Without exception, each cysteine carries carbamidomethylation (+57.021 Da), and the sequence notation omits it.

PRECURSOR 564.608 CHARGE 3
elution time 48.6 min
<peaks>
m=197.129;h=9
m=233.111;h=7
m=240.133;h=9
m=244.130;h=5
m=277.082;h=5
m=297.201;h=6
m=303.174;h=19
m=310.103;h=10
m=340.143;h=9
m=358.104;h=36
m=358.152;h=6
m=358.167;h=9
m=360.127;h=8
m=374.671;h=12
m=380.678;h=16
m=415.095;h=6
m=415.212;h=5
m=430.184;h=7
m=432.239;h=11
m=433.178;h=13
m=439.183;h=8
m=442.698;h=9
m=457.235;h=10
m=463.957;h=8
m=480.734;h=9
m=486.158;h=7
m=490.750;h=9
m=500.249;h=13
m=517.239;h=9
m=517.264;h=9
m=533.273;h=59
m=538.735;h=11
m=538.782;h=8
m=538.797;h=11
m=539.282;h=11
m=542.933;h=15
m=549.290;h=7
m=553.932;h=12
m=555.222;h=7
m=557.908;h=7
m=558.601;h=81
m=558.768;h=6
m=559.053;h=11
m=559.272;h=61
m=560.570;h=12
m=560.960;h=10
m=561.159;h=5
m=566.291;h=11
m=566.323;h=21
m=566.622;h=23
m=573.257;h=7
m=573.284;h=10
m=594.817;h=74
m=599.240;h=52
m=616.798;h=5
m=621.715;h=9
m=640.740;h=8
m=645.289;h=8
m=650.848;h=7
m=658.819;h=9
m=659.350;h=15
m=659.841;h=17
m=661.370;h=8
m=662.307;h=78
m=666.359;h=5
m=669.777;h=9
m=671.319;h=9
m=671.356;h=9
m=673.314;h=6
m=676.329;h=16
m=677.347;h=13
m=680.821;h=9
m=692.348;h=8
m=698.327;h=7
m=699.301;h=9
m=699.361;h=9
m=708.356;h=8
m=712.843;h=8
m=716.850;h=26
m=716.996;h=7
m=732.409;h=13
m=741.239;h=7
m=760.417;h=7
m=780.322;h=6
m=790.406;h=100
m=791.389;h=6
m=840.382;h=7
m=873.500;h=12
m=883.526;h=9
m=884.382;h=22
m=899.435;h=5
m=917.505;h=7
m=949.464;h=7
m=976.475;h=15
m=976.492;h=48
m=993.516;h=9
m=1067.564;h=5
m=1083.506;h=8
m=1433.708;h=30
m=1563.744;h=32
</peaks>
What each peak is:
m/z 303.174: y2
m/z 533.273: y4
m/z 662.307: y5
m/z 790.406: y6
m/z 976.492: y7
m/z 594.817: y9(2+)
m/z 659.350: y10(2+)
m/z 716.850: y11(2+)
m/z 1563.744: y12
m/z 645.289: y5-17
m/z 708.356: y11-17(2+)
m/z 358.104: b3-17
m/z 486.158: b4-18
m/z 599.240: b5-18
m/z 698.327: b6-18
m/z 699.301: b6-17
m/z 884.382: b7-18
m/z 558.601: p-18(3+)
Top candidate: QMDELVWKETEQR (confident)
Molecular formula: C72H114N20O25S
Calculated mass: 1690.7985 Da
Explained intensity: 45%
Cleavages seen: 9 of 12
Protein match: HD domain-containing protein (SAMN05444388_12514, A0A1M5W8M0)
Position in protein: 140-152
Taxon: Flavobacterium johnsoniae
Measured neutral mass: 1690.802 Da

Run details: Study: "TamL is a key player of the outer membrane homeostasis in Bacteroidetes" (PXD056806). Sample: Flavobacterium johnsoniae. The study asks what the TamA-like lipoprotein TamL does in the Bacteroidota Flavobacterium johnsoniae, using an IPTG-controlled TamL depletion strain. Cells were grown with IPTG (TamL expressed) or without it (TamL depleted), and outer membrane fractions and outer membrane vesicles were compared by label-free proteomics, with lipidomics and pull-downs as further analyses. The sample: medium: CYE medium. Digestion enzyme: trypsin. These spectra were measured on timsTOF Pro.